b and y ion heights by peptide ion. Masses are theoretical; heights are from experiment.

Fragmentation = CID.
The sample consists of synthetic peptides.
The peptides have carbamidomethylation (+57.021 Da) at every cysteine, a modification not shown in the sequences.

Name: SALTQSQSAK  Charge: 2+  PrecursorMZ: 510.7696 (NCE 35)
147.113 1 y1
159.076 5 b2
218.150 3 y2
272.160 22 b3
305.182 15 y3
324.669 1 y6²⁺
373.208 22 b4
375.193 4 y7²⁺
431.735 100 y8²⁺
433.241 10 y4
467.254 4 y9²⁺
520.273 34 y5
588.299 5 b6
648.331 42 y6
716.357 8 b7
749.379 90 y7
803.389 4 b8
862.463 28 y8
874.427 5 b9
933.500 1 y9

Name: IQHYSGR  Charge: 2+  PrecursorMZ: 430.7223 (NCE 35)
175.119 26 y1
232.140 4 y2
242.150 24 b2
271.640 1 b4²⁺
310.151 79 y5²⁺
315.156 1 b5²⁺
319.172 8 y3
343.666 17 b6²⁺
374.180 30 y6²⁺
379.209 18 b3
482.236 20 y4
542.272 2 b4
619.295 100 y5
629.304 3 b5
686.326 18 b6
747.353 7 y6

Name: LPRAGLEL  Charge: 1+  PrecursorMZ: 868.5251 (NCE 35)
261.145 1 y2
367.245 6 b3
374.229 1 y3
431.250 1 y4
438.282 2 b4
495.304 2 b5
502.287 1 y5
608.388 9 b6
658.388 44 y6
737.430 57 b7
755.441 100 y7

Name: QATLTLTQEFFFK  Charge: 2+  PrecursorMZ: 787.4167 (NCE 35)
294.181 22 y2
301.151 4 b3
414.235 18 b4
423.213 3 y6²⁺
441.250 52 y3
515.282 9 b5
530.279 7 y8²⁺
588.318 38 y4
628.366 10 b6
637.345 7 y10²⁺
687.869 14 y11²⁺
717.361 34 y5
723.387 21 y12²⁺
729.414 14 b7
845.419 29 y6
857.473 4 b8
946.467 100 y7
986.515 14 b9
1059.551 69 y8
1133.584 28 b10
1160.599 80 y9
1273.683 23 y10
1280.652 22 b11
1374.730 25 y11
1427.721 16 b12
1445.767 2 y12

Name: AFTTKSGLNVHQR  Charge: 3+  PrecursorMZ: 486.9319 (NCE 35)
152.092 1 y2²⁺
175.119 2 y1
219.113 7 b2
220.622 3 y3²⁺
270.156 2 y4²⁺
275.155 1 b5²⁺
303.178 7 y2
318.671 1 b6²⁺
320.160 3 b3
327.178 3 y5²⁺
347.182 1 b7²⁺
412.230 1 y7²⁺
421.208 1 b4
440.236 17 y3
455.746 10 y8²⁺
460.745 2 b9²⁺
510.280 1 b10²⁺
519.794 9 y9²⁺
539.305 4 y4
549.303 1 b5
570.318 22 y10²⁺
578.809 3 b11²⁺
620.841 100 y11²⁺
636.335 2 b6
642.838 1 b12²⁺
653.348 3 y5
693.357 1 b7
694.376 5 y12²⁺
766.432 1 y6
806.441 1 b8
823.453 1 y7
910.485 2 y8
920.484 2 b9
1019.552 1 b10
1038.580 1 y9

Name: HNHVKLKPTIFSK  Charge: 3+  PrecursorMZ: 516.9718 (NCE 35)
147.113 3 y1
191.110 3 y3²⁺
195.088 2 b3²⁺
234.145 11 y2
252.109 24 b2
298.176 3 y5²⁺
308.669 4 b5²⁺
346.703 12 y6²⁺
365.211 18 b6²⁺
381.213 7 y3
389.168 21 b3
410.750 13 y7²⁺
429.259 83 b7²⁺
467.292 21 y8²⁺
477.785 20 b8²⁺
488.236 46 b4
494.297 44 y4
528.309 4 b9²⁺
531.340 13 y9²⁺
584.851 5 b10²⁺
595.345 12 y5
616.331 14 b5
649.403 52 y11²⁺
658.385 18 b11²⁺
692.398 100 y6
701.901 26 b12²⁺
706.425 58 y12²⁺
729.415 11 b6
820.493 14 y7
857.510 5 b7
933.577 9 y8
954.563 1 b8
1061.672 2 y9

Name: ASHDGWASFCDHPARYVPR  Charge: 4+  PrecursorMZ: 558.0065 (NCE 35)
159.076 2 b2
175.119 3 y1
186.124 1 y3²⁺
206.085 1 b4²⁺
230.806 1 y5³⁺
254.485 3 y6³⁺
272.172 5 y2
286.836 3 y7³⁺
296.135 7 b3
327.635 8 b6²⁺
332.523 31 y8³⁺
345.706 4 y5²⁺
363.154 9 b7²⁺
370.865 5 y9³⁺
371.240 5 y3
381.224 2 y6²⁺
406.670 5 b8²⁺
411.162 15 b4
424.208 24 y10³⁺
429.751 57 y7²⁺
468.184 11 b5
473.231 77 y11³⁺
480.204 9 b9²⁺
490.195 7 b13³⁺
498.280 87 y8²⁺
502.242 91 y12³⁺
525.921 23 y13³⁺
534.303 14 y4
587.947 13 y14³⁺
606.955 39 y15³⁺
617.733 8 b11²⁺
620.262 3 b16³⁺
635.809 94 y10²⁺
645.297 44 y16³⁺
653.285 7 b17³⁺
654.263 21 b6
685.636 5 b18³⁺
686.262 12 b12²⁺
690.405 4 y5
690.983 47 y17³⁺
709.343 97 y11²⁺
719.994 5 y18³⁺
725.300 27 b7
734.789 4 b13²⁺
752.859 100 y12²⁺
761.442 3 y6
770.307 1 b14²⁺
788.378 32 y13²⁺
812.332 18 b8
848.358 1 b15²⁺
858.494 2 y7
881.418 3 y14²⁺
959.401 4 b9
967.442 2 y16²⁺
979.424 1 b17²⁺
1079.487 1 y18²⁺
1110.580 1 y9
1234.458 4 b11

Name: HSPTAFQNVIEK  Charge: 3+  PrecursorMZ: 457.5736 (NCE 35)
147.113 12 y1
195.123 4 y3²⁺
212.103 3 b4²⁺
225.098 5 b2
276.155 22 y2
301.679 5 y5²⁺
321.156 38 b6²⁺
322.151 62 b3
385.185 100 b7²⁺
389.239 24 y3
423.199 45 b4
439.243 79 y7²⁺
488.308 23 y4
491.741 63 b9²⁺
494.236 60 b5
525.285 12 y9²⁺
548.283 30 b10²⁺
602.351 45 y5
612.804 26 b11²⁺
617.327 12 y11²⁺
641.304 16 b6
730.409 36 y6
769.363 11 b7
877.478 1 y7
883.406 14 b8
982.474 3 b9
1049.563 1 y9